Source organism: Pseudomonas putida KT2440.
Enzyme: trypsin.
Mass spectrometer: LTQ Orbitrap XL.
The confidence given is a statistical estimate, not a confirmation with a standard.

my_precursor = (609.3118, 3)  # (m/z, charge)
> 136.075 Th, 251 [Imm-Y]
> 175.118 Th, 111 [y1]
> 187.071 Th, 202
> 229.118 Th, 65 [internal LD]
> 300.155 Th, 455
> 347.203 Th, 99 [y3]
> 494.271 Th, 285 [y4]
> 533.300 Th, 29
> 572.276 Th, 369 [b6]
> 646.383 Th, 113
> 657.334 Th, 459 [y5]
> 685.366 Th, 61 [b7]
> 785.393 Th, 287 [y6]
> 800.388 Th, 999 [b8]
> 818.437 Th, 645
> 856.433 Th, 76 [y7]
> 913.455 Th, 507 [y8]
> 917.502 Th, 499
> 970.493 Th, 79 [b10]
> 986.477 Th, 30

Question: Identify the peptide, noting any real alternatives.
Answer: RSEAGALDLGAQYFTAR
Assignment confidence: 99%
Close rivals: none
Apparently also in the isolation window: DAIVGDLSGLTR/2 at m/z 608.83, with 187.071 -> b2, 300.155 -> b3, 533.300 -> y5, 646.383 -> y6, 818.437 -> y8, 917.502 -> y9